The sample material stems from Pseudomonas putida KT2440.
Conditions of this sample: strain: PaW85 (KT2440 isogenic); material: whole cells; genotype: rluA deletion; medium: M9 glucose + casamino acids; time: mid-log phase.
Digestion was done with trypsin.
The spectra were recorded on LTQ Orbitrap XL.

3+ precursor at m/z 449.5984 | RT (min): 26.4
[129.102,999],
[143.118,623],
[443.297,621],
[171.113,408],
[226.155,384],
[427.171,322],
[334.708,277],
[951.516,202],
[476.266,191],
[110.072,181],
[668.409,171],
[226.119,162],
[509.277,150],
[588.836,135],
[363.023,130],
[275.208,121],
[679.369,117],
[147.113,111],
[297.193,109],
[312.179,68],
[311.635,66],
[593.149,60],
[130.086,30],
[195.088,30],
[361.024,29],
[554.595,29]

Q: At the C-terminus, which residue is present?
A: It is lysine (K).

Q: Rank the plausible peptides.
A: VAPKPADPQPAKK
Certainty: 0.99

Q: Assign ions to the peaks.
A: 147.113: y1; 275.208: y2; 443.297: y4; 668.409: y6; 334.708: y6^2; 951.516: y9; 476.266: y9^2; 588.836: y11^2; 171.113: b2; 679.369: b7; 129.102: y1-H2O; 130.086: y1-NH3; 143.118: a2; 226.119: internal PQ; 226.155: internal PK; 297.193: internal APK